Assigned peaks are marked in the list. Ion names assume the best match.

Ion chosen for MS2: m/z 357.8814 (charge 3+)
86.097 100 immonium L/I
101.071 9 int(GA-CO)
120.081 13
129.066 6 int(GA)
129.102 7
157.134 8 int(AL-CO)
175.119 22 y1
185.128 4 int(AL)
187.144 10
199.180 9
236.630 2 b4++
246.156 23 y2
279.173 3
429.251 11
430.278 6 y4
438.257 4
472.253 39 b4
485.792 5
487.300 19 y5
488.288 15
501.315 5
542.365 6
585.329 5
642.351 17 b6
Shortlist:
* LRSDIGALAR (confidence 99%)
Mods: none | Precursor mass error: +2.5 ppm | Backbone bonds with an ion: 5 of 9 | Order not shown by the fragments: L1-D4, A7-L8

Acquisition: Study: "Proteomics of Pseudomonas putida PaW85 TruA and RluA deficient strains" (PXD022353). Biological source: Pseudomonas putida KT2440. The study asks how loss of the tRNA pseudouridine synthases TruA or RluA changes the proteome of Pseudomonas putida, in relation to an elevated mutation frequency. Wild-type, truA deletion and rluA deletion strains were grown in three independent cultures each to mid-log phase and compared by label-free whole-cell proteomics. Sample conditions: strain: PaW85 (KT2440 isogenic); material: whole cells; genotype: wild type; medium: M9 glucose + casamino acids; time: mid-log phase. Protease for the digest: trypsin. The instrument used was LTQ Orbitrap XL.